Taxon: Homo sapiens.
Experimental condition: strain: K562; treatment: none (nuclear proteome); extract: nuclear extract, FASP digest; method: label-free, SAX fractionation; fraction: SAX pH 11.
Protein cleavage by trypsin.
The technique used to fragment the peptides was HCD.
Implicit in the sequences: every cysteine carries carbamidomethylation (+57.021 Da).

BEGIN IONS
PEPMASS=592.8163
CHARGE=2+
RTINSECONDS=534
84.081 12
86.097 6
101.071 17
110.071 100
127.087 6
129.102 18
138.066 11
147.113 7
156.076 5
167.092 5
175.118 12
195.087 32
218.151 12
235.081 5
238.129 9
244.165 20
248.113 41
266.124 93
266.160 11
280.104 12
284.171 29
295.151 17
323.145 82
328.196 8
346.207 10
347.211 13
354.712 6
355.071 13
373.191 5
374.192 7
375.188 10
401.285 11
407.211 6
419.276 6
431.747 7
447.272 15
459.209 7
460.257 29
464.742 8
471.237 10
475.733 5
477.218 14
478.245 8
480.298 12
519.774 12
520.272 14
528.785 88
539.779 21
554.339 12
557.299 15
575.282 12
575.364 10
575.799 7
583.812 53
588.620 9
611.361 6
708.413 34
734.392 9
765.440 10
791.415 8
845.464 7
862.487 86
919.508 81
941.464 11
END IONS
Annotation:
147.113	y1
244.165	y2
554.339	y5
611.361	y6
708.413	y7
354.712	y7++
765.440	y8
862.487	y9
431.747	y9++
919.508	y10
460.257	y10++
528.785	y11++
557.299	y12++
266.124	b3
323.145	b4
477.218	b6
941.464	b11
471.237	b11++
129.102	y1-H2O
845.464	y9-NH3
520.272	y11-NH3++
248.113	b3-H2O
459.209	b6-H2O
101.071	a2
238.129	a3
295.151	a4
583.812	prec-H2O++
167.092	int. GH-CO
195.087	int. GH
84.081	K-NH3 immonium
110.071	H immonium
Ranking: {"AGHGPGPGPGRPK": 0.99}
PTMs: none | Elemental formula: C51H81N19O14 | Calculated mass: 1183.6210 Da | Precursor mass error: -2.5 ppm | Matched intensity: 74% | Bond coverage: 10 of 12 | Protein's organism: Homo sapiens | Order not shown by the fragments: P9-R11